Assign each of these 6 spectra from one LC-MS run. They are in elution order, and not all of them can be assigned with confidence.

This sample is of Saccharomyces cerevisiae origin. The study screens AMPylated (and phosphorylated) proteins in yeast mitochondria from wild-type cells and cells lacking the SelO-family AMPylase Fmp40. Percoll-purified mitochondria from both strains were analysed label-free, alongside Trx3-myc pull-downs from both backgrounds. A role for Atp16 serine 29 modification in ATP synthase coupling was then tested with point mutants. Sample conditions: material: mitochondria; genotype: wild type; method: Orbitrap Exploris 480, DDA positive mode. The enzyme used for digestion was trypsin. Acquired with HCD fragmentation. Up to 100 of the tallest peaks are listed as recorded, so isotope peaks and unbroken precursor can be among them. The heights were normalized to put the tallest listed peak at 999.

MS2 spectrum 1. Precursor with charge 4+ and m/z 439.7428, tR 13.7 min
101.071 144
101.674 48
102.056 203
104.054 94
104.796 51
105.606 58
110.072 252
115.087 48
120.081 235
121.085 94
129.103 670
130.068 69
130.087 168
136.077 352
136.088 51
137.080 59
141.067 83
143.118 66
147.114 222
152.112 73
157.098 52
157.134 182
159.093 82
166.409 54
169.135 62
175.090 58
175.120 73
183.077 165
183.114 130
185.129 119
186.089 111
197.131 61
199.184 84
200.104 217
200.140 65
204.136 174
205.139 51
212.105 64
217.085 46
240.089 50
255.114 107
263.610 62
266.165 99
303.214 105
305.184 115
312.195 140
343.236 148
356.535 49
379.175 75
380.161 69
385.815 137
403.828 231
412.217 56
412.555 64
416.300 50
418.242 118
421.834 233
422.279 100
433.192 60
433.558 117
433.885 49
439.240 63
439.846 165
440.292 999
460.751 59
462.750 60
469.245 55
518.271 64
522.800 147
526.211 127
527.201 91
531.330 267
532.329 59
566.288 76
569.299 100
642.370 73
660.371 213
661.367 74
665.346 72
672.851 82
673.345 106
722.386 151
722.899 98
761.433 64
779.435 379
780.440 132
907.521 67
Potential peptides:
1) IAQVAN[Deamidated]NHKPLTYTGK (55%)
2) IAQVANN[Deamidated]HKPLTYTGK (40%)
Too few site-determining ions to place the modification firmly.
Precursor neutral mass: 1754.942 Da
Identified fragments (first sequence): Imm-Q 101.071, Imm-H 110.072, y1-H2O 129.103, y1-NH3 130.087, Imm-Y 136.077, Imm-Y 13C 137.080, y1 147.114, a2 157.134, b2 185.129, y2 204.136, y2 13C 205.139, y3 305.184, int(PLT) 312.195, int(KPLT) 440.292, b14+++ 518.271, y9++ 522.800, y5 569.299, y6-NH3 665.346, y12++ 672.851, y13++ 722.386, y7-H2O 761.433, y7 779.435, y7 13C 780.440, y8 907.521

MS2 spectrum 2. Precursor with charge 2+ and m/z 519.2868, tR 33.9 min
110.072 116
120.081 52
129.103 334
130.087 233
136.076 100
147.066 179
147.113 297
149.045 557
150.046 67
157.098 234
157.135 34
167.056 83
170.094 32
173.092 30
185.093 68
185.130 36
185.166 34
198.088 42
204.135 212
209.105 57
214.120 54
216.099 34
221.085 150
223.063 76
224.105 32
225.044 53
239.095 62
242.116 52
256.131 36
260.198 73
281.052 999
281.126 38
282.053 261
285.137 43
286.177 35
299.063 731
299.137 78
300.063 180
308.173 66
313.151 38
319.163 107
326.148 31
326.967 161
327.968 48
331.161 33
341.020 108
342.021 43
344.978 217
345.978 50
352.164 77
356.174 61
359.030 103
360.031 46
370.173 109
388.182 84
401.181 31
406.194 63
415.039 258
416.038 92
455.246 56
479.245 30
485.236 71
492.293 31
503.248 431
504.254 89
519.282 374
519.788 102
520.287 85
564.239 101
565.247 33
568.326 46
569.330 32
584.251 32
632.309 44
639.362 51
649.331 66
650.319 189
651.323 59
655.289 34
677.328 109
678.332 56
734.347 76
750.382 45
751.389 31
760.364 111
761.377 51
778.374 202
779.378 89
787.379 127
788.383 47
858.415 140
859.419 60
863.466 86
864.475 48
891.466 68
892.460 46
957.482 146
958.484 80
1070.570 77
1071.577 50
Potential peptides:
1) DREYITLK (65%)
2) anything else (35%)
Precursor neutral mass: 1036.559 Da
Identified fragments: y1-H2O 129.103, y1-NH3 130.087, Imm-Y 136.076, y1 147.113, y2 260.198, b3 401.181, b4 564.239, b4 13C 565.247, a5 649.331, b5 677.328, b5 13C 678.332, a6 750.382, a6 13C 751.389, b6-H2O 760.364, b6 778.374, b6 13C 779.378, a7 863.466, a7 13C 864.475, b7 891.466

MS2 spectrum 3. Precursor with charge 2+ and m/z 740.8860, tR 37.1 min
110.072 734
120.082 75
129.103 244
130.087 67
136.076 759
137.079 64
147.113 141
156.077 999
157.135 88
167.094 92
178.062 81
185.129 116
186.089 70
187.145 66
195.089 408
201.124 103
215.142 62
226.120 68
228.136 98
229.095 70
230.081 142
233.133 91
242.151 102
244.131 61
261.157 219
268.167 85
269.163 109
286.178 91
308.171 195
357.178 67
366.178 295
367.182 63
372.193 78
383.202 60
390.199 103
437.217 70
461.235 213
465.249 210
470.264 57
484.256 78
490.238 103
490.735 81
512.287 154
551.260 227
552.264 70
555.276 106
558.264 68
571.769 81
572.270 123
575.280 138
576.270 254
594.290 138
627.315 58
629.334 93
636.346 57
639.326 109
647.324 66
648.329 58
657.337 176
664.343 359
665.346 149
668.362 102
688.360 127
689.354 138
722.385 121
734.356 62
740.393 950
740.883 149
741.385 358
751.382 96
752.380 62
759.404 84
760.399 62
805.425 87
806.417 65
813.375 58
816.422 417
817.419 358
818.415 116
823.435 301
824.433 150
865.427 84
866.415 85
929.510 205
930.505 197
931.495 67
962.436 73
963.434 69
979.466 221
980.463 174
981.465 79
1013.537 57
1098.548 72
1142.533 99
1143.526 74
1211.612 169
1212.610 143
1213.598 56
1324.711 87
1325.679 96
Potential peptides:
1) IATFSHPELTNIH picked at isotope +1 (99%)
Elemental formula: C67H102N18O20
Cleavages seen: 7 of 12
Precursor neutral mass: 1479.757 Da (M+1 peak)
Identified fragments: Imm-H 110.072, Imm-F 120.082, y1 156.077, a2 157.135, b2 185.129, b3-H2O 268.167, y2 269.163, b3 286.178, y3-NH3 366.178, y3-NH3 13C 367.182, y3 383.202, y4 484.256, int(PELTN) 555.276, b6-H2O 639.326, b6 657.337, int(PELTNI) 668.362, y7-H2O 805.425, y7-NH3 806.417, y7 823.435, y7 13C 824.433, b8-H2O 865.427, b11 1211.612, b11 13C 1212.610, b12 1324.711

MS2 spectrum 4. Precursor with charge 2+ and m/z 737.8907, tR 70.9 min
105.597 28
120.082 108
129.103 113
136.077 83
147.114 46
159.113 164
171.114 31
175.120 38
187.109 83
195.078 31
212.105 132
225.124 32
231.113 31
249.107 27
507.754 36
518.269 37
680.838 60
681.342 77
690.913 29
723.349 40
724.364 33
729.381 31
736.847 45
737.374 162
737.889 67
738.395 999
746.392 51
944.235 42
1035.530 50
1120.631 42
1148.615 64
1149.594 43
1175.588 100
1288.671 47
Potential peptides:
1) SVLN[Deamidated]NSLLDELEK (50%)
2) SVLNN[Deamidated]SLLDELEK (20%)
3) anything else (30%)
Too few site-determining ions to place the modification firmly.
Precursor neutral mass: 1473.767 Da
Identified fragments (first sequence): y1-H2O 129.103, y1 147.114, a2 159.113, b2 187.109, b7 729.381, precursor++ 737.889, y6 746.392, y10 1175.588, y11 1288.671

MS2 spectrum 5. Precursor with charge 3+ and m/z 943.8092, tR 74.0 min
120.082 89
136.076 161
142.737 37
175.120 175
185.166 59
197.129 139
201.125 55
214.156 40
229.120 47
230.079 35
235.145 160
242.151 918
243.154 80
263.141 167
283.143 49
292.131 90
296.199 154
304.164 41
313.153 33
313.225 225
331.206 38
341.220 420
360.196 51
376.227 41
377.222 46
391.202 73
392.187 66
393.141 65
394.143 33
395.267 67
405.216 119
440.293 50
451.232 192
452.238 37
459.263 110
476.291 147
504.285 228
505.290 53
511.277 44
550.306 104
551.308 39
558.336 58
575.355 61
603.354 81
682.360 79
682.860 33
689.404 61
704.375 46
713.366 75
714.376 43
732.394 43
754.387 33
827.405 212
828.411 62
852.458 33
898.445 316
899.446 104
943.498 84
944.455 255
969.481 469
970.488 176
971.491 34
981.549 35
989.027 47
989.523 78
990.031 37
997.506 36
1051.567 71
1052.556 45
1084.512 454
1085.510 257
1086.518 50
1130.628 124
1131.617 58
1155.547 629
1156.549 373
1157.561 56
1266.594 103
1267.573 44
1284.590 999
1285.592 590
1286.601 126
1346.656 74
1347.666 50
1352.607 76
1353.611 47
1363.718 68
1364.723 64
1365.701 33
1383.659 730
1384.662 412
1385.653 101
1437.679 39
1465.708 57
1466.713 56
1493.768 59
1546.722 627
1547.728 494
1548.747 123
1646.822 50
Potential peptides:
1) DNSLRPFMFDELPSQAQELVAQHR picked at isotope +1 (80%)
2) anything else (20%)
Precursor neutral mass: 2828.406 Da (M+1 peak)
Identified fragments: Imm-F 120.082, y1 175.120, b2 230.079, y4 511.277, y12++ 682.360, y12++ 13C 682.860, y9 1051.567, b11 1352.607, b11 13C 1353.611, y12 1363.718, y12 13C 1364.723, b12 1465.708, b12 13C 1466.713

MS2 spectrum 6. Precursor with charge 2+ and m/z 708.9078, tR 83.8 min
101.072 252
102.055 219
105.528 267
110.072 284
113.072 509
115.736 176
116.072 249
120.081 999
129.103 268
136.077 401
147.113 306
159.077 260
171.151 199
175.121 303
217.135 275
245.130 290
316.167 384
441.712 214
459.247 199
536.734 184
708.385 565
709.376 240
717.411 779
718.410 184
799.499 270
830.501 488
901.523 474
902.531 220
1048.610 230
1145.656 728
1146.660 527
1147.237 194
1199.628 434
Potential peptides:
1) SALPFALGIFPQR (99%)
Elemental formula: C68H105N17O16
Cleavages seen: 7 of 12
Precursor neutral mass: 1415.801 Da
Peptide ends: one end was not made by the enzyme
Identified fragments: Imm-Q 101.072, Imm-F 120.081, b2 159.077, y1 175.121, int(PF-CO) 217.135, int(PF) 245.130, int(PFA) 316.167, y6 717.411, y6 13C 718.410, y7 830.501, y8 901.523, y8 13C 902.531, y9 1048.610, y10 1145.656, y10 13C 1146.660